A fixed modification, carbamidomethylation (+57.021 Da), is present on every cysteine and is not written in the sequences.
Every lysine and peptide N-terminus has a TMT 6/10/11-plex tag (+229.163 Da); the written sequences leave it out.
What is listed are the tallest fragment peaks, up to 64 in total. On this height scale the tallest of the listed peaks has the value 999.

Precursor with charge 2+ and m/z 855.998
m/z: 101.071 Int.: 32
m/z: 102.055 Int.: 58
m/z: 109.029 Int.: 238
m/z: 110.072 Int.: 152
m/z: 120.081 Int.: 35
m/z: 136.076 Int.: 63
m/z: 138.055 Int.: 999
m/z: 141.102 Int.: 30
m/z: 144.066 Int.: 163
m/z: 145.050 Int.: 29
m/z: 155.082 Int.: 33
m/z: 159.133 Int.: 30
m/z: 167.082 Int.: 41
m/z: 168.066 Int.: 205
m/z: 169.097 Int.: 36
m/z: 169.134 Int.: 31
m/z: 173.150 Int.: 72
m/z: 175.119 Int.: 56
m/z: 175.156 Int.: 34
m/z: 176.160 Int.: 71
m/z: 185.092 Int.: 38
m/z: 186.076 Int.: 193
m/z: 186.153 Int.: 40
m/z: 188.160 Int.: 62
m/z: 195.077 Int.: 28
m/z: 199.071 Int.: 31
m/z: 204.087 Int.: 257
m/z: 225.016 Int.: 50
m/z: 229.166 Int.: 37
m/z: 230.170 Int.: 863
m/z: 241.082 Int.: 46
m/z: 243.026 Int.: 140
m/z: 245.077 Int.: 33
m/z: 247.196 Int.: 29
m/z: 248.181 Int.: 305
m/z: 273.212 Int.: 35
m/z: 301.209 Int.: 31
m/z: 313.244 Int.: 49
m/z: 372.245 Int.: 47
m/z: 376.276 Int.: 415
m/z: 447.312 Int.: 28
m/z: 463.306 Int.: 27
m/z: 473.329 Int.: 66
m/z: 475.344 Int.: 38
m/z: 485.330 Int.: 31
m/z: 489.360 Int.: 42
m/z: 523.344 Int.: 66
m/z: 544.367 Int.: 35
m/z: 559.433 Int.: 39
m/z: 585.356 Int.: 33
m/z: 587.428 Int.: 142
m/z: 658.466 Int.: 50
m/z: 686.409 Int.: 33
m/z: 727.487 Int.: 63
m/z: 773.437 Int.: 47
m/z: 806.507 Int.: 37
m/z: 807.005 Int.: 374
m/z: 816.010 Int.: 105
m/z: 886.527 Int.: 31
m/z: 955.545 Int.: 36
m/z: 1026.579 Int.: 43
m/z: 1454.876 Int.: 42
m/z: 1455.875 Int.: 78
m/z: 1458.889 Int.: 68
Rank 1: KAS(+79.97)ISYFK, probability 0.90
Mods: phosphorylation on S3
Monoisotopic mass: 1709.9726 Da
Intensity explained: 34%
Bonds covered: 7 of 7
Protein's organism: Homo sapiens
Precursor neutral mass: 1709.981 Da
Marked peaks: 120.08 imm(F); 136.08 imm(Y); 230.17 cleaved tag; 376.28 y(1); 523.34 y(2); 559.43 a(1); 587.43 b(1); 658.47 b(2); 686.41 y(3); 727.49 b(3)-H3PO4; 773.44 y(4); 807.01 prec-H3PO4^2; 886.53 y(5); 955.55 y(6)-H3PO4; 1026.58 y(7)-H3PO4

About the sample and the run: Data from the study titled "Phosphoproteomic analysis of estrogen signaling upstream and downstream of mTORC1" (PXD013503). Organism(s): Homo sapiens. For these measurements the instrument was Q Exactive.